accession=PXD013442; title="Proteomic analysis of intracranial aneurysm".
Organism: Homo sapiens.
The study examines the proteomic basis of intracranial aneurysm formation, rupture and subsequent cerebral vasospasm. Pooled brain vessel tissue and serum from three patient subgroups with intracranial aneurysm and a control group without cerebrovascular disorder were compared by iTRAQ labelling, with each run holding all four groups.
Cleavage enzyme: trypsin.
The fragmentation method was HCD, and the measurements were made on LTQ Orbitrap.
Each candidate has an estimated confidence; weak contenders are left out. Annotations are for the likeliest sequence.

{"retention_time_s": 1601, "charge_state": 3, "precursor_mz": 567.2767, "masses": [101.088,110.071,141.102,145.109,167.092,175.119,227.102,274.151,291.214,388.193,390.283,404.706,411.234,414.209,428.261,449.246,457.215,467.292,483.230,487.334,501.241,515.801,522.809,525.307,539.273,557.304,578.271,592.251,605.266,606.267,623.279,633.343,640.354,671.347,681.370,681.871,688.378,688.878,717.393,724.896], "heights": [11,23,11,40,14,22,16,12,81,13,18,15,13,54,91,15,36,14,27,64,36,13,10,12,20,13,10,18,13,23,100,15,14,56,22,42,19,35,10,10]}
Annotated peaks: 175.119 is y1+ +R, 428.261 is y4+ +PGV, 557.304 is y5+ +E, 671.347 is y6+ +N, 404.706 is y7++ +H, 539.273 is y10++ +PAT, 623.279 is b4+, 411.234 is y4-NH3+, 605.266 is b4-H2O+, 110.071 is Imm-H, 145.109 is cleaved tag
ID: [iTRAQ4plex]-FESDPATHNEPGVR - very likely, 90%
Mods: an iTRAQ 4-plex tag on the N-terminus | Chemical formula: C70[13C]3H110N21[15N]O25 | Calculated monoisotopic mass: 1698.8083 Da | Error: -0.0 ppm | Backbone bonds with an ion: 6 of 13 | From protein: Septin-11 (SEPTIN11, Q9NVA2) | Position in protein: 66-79 | Species: Homo sapiens | Neutral mass: 1698.808 Da | Order not fixed by the main ion series: F1-D4, P5-T7, P11-V13